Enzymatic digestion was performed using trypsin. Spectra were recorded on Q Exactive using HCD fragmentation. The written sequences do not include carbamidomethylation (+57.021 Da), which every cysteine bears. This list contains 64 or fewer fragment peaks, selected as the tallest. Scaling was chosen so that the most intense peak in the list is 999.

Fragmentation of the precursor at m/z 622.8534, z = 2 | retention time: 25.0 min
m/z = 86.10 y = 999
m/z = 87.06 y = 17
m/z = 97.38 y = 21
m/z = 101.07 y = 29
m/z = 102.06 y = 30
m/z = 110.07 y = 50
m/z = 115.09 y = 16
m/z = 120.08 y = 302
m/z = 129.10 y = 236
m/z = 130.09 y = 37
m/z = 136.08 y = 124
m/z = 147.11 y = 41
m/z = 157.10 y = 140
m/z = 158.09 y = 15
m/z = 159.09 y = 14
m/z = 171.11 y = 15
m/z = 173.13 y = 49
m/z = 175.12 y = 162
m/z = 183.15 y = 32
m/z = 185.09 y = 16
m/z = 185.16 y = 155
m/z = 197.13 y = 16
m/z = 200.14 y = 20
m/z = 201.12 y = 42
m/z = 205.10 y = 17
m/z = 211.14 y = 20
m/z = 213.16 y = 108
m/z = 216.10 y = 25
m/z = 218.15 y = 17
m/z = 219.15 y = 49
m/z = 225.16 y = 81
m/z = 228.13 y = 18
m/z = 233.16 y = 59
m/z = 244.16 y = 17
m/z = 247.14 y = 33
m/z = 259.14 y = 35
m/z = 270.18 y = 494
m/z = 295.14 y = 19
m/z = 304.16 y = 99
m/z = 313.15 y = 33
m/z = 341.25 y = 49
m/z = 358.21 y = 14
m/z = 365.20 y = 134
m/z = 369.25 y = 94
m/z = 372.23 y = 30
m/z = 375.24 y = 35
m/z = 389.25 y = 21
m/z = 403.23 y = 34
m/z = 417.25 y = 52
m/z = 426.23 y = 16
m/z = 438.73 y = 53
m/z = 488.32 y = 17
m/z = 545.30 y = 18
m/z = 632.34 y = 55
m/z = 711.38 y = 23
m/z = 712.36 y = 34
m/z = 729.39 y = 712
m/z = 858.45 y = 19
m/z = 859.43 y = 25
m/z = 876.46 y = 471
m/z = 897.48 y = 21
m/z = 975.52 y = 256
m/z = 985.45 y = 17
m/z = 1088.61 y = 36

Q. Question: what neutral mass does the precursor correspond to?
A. Multiplying (m/z − 1.00728) by 2 gives a neutral mass of 1243.692 Da.

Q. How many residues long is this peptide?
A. The peptide has 11 residues.

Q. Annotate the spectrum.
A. y(1) at 175.12, y(2) at 304.16, y(3) at 417.25, y(4) at 545.30, y(5) at 632.34, y(6) at 729.39, y(6)²⁺ at 365.20, y(7) at 876.46, y(7)²⁺ at 438.73, y(8) at 975.52, y(9) at 1088.61, b(2) at 157.10, b(3) at 270.18, b(4) at 369.25, y(1)-NH3 at 158.09, y(6)-H2O at 711.38, y(6)-NH3 at 712.36, y(7)-H2O at 858.45, y(7)-NH3 at 859.43, a(2) at 129.10, a(4) at 341.25, int(PS) at 185.09, int(VI-CO) at 185.16, int(VI) at 213.16, int(SQ) at 216.10, int(VF-CO) at 219.15, int(VF) at 247.14, int(PSQ-H2O) at 295.14, int(PSQ) at 313.15, int(PSQI) at 426.23, imm. L/I at 86.10, imm. Q at 101.07, imm. E at 102.06, imm. F at 120.08

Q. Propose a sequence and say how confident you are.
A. GVIVFPSQIER - very high

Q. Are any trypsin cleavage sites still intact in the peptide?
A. No site was missed.

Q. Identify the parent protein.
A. Phenylacetate--CoA ligase (HA285_07500, A0A7J4MXE0, Methanothermobacter thermautotrophicus), residues 334 to 344; the same sequence is also encoded elsewhere (other genes: 1).